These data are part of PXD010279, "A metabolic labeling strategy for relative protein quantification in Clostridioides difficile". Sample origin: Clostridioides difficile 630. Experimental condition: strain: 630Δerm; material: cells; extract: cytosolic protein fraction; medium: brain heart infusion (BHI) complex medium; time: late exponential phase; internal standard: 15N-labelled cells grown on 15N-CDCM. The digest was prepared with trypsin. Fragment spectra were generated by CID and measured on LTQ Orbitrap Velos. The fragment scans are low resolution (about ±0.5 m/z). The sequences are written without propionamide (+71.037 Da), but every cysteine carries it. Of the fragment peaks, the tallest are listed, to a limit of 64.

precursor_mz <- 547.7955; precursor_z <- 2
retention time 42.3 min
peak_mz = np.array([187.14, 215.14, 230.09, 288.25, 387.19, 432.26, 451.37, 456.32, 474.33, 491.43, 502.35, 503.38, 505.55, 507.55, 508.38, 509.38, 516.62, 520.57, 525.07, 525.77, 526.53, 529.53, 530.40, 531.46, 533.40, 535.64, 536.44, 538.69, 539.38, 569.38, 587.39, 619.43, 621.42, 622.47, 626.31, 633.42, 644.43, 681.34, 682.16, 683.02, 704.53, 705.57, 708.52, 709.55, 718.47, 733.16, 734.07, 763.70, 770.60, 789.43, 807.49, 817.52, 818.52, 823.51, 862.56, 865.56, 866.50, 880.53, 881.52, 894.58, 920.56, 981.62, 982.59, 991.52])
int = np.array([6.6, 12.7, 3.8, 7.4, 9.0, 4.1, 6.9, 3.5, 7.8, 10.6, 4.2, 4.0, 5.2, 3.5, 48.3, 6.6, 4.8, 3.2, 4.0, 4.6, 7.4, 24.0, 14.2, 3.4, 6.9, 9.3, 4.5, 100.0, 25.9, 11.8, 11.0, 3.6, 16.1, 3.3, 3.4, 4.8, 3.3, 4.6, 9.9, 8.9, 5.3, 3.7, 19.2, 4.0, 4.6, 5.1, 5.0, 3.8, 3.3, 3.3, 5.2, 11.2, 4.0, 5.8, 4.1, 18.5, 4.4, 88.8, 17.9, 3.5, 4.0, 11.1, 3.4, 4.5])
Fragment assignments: 187.14 a2, 215.14 b2, 288.25 y2, 387.19 b4, 451.37 y3, 456.32 b5-H2O, 474.33 b5, 491.43 y9(2+) or y4-NH3, 508.38 y4, 509.38 y4 isotope, 538.69 precursor-H2O(2+), 569.38 b6-H2O, 587.39 b6, 621.42 y5, 622.47 y5 isotope, 626.31 b7-H2O, 644.43 b7, 708.52 y6, 709.55 y6 isotope, 789.43 b8-H2O, 807.49 b8, 823.51 y7, 862.56 y8-H2O, 880.53 y8, 881.52 y8 isotope, 920.56 b9, 981.62 y9, 982.59 y9 isotope
Potential peptides:
1. LTGDSIGYIR [99%]
Elemental formula: C48H79N13O16
Share of listed intensity explained: 64%
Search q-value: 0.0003
Residues the ladder does not order: none